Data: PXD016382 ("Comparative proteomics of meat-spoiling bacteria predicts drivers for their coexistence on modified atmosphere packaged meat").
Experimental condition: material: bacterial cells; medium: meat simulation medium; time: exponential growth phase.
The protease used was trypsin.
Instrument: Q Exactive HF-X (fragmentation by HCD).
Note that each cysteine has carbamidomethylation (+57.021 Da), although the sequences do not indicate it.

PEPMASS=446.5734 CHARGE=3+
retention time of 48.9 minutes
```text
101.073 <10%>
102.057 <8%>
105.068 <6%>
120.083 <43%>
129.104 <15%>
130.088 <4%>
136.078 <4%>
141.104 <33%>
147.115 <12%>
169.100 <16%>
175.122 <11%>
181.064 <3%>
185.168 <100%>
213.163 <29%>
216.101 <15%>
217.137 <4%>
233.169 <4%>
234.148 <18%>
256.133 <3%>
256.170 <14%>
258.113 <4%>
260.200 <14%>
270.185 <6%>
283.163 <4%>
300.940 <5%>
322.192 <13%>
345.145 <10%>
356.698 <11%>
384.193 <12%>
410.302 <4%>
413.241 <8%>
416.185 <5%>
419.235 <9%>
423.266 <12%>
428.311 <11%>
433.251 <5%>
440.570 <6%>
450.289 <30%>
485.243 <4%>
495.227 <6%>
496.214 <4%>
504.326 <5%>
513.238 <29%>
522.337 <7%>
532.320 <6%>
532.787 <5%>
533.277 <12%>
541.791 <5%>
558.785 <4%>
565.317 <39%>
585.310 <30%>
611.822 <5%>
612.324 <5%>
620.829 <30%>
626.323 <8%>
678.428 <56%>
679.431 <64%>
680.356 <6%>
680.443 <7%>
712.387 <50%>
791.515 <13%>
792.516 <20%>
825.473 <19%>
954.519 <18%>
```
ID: PASQELFDKFR - 99%
PTMs: none; Chemical formula: C61H92N16O18; Theoretical neutral mass: 1336.6776 Da; Backbone bonds with an ion: 10 of 10; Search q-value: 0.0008; Neutral mass: 1336.698 Da; Peptide ends: one end was not made by the enzyme
Annotation: 175.122 (y1) | 322.192 (y2) | 450.289 (y3) | 565.317 (y4) | 283.163 (y4^2+) | 712.387 (y5) | 356.698 (y5^2+) | 825.473 (y6) | 413.241 (y6^2+) | 954.519 (y7) | 541.791 (y8^2+) | 585.310 (y9^2+) | 620.829 (y10^2+) | 169.100 (b2) | 256.133 (b3) | 384.193 (b4) | 513.238 (b5) | 626.323 (b6) | 217.137 (y3-NH3^2+) | 532.787 (y8-H2O^2+) | 533.277 (y8-NH3^2+) | 611.822 (y10-H2O^2+) | 495.227 (b5-H2O) | 496.214 (b5-NH3) | 141.104 (a2) | 485.243 (a5) | 440.570 (precursor-H2O^3+) | 216.101 (internal SQ) | 258.113 (internal QE) | 345.145 (internal SQE) | 416.185 (internal ASQE) | 101.073 (Imm-Q) | 102.057 (Imm-E) | 120.083 (Imm-F) | 612.324 (y10-H2O^2+ iso1)